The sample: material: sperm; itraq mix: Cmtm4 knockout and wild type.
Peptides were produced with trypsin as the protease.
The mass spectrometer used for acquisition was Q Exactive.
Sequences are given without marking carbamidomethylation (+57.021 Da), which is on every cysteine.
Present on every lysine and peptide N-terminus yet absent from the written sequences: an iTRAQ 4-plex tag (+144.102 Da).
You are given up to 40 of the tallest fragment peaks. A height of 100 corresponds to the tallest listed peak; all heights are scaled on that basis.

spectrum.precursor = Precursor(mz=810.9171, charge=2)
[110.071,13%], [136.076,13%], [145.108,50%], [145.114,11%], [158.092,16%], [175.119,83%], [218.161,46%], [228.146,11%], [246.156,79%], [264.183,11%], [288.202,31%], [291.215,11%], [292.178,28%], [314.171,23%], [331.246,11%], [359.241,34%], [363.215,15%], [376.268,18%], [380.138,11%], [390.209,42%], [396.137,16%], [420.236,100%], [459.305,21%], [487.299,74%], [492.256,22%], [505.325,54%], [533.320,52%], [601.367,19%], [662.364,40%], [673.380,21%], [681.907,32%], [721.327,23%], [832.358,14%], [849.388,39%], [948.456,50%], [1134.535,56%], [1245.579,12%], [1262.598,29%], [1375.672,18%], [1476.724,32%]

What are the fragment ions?
175.12: y1, 390.21: y4, 721.33: y7, 849.39: y8, 948.46: y9, 1134.54: y10, 1262.60: y11, 246.16: b1, 359.24: b2, 487.30: b3, 673.38: b4, 1375.67: b11, 158.09: y1-17, 228.15: y2-18, 832.36: y8-17, 218.16: a1, 331.25: a2, 459.31: a3, 145.11: tag ion

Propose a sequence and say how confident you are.
* TIQWVQAMEGSAR: confident

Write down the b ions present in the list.
b1, b2, b3, b4 and b11.